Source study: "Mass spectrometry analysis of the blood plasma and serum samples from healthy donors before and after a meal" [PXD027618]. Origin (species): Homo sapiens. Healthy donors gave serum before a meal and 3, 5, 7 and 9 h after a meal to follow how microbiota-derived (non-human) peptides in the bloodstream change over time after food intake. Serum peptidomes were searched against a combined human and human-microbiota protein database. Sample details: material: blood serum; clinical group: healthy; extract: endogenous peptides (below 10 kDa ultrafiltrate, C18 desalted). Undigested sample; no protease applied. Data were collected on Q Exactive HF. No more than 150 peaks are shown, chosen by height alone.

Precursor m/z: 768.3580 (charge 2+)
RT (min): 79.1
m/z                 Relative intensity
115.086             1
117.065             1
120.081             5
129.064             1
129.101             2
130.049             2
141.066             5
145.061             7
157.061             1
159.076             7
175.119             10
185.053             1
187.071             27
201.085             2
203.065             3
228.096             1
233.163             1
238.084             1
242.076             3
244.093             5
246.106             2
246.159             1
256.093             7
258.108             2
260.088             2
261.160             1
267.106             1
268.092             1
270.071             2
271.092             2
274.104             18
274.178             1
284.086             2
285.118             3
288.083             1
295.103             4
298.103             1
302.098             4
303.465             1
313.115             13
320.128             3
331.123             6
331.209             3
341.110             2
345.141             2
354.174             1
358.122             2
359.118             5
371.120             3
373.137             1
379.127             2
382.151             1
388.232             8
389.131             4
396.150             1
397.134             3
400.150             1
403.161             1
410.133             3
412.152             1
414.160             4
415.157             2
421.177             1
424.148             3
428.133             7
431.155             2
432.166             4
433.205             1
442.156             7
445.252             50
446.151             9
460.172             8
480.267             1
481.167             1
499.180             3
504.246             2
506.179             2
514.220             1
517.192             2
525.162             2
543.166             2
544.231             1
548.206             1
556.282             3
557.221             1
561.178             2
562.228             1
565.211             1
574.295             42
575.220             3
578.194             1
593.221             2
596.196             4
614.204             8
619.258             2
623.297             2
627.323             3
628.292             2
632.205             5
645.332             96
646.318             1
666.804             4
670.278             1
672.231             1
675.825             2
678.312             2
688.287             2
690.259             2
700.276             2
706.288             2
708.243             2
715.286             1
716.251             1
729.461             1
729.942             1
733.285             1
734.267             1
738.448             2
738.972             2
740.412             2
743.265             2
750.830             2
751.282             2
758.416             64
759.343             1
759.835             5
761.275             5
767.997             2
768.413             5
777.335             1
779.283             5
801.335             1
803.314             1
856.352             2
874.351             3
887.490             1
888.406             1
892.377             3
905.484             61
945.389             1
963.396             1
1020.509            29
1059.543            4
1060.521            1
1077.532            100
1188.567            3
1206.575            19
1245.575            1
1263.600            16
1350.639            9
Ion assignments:
120.081  immonium F
159.076  a2
187.071  b2
246.106  a3
256.093  b3-H2O
274.104  b3
313.115  b4-H2O
331.123  b4
442.156  b5-H2O
460.172  b5
499.180  b6-H2O
517.192  b6
556.282  y6-NH3
614.204  b7-H2O
623.297  y13-NH3++
627.323  y7-NH3
632.205  b7
666.804  y14-NH3++
740.412  y8-NH3
759.343  precursor-H2O++
759.835  precursor-NH3++
761.275  b8-H2O
779.283  b8
874.351  b9-H2O
887.490  y9-NH3
892.377  b9
945.389  b10-H2O
963.396  b10
1059.543  y11-NH3
1188.567  y12-NH3
1245.575  y13-NH3
Assignment: ADSGEGDFLAEGGGVR-[Amidated], firm
Chemical formula: C63H98N20O25
Share of listed intensity explained: 19%
Bond coverage: 9 of 15
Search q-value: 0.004
Precursor neutral mass: 1534.701 Da